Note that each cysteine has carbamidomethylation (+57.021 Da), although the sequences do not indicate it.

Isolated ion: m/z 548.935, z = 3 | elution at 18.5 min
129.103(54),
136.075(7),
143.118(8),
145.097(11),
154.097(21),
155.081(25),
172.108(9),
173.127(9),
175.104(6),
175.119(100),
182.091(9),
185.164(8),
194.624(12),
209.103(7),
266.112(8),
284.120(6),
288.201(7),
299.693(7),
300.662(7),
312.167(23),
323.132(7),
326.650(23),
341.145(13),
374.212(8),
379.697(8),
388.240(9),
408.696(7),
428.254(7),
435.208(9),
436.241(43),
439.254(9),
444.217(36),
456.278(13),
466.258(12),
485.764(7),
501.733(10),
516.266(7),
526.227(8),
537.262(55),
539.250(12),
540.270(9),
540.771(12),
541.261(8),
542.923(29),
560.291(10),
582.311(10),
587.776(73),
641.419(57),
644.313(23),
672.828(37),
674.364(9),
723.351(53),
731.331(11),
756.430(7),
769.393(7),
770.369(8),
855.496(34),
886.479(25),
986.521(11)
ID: QATGLTADESAPDGRR, confident
Chemical formula: C65H109N23O27
Calculated monoisotopic mass: 1643.7863 Da
Explained intensity: 42%
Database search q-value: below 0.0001
Protein: Adenylate cyclase (FRAAL0057, Q0RUJ9)
Stretches of unproven order: Q1-A2, T6-A7, S10-A11, P12-D13, G14-R15
Matched peaks: 172.108 (a2); 175.119 (y1); 182.091 (b2-H2O); 194.624 (y3(2+)); 284.120 (b3-NH3); 300.662 (y5(2+)); 341.145 (b4-NH3); 379.697 (y7(2+)); 388.240 (y3); 435.208 (y8-H2O(2+)); 444.217 (y8(2+)); 501.733 (y9(2+)); 542.923 (precursor-H2O(3+)); 582.311 (y5-H2O); 587.776 (y11(2+)); 644.313 (y12(2+)); 672.828 (y13(2+)); 723.351 (y14(2+))

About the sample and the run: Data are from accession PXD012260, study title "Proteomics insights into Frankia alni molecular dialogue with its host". The origin of the sample is Frankia alni ACN14a. Recorded for this sample: strain: ACN14a. The digest was prepared with trypsin. Recorded on Q Exactive.